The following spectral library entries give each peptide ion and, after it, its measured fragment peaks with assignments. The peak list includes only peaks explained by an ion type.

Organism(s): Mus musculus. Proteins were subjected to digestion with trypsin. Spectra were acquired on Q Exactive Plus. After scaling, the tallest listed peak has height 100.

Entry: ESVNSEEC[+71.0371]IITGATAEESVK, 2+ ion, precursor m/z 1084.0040
333.213	10	y3
460.163	9	int(NSEE)
462.254	12	y4
591.300	8	y5
662.330	10	y6
763.383	28	y7
834.406	9	y8
891.440	49	y9
992.489	100	y10
1105.566	94	y11
1218.651	30	y12
1392.693	33	y13
1521.741	37	y14
1737.799	11	y16
Match probability: 90%

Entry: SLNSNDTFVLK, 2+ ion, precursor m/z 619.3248
86.097	54	imm L/I
87.056	18	imm N
88.039	5	imm D
120.081	20	imm F
129.102	27	y1-H2O
130.086	13	y1-NH3
147.112	20	y1
173.128	100	a2
201.123	24	b2
202.081	7	int(NS)
217.080	4	int(DT)
260.197	15	y2
315.165	2	b3
359.264	5	y3
510.261	4	y9-H2O++
607.382	8	y5
722.405	5	y6
836.442	7	y7
923.478	13	y8
1020.488	8	y9-NH3
1037.527	20	y9
Match probability: 99%

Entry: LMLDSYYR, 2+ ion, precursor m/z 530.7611
86.097	100	imm L/I
88.040	3	imm D
104.053	8	imm M
136.075	9	imm Y
175.119	11	y1
217.136	34	a2
245.131	10	b2
321.156	3	y2-NH3
588.274	15	y4
703.302	15	y5
816.384	23	y6
947.425	7	y7
Match probability: 99%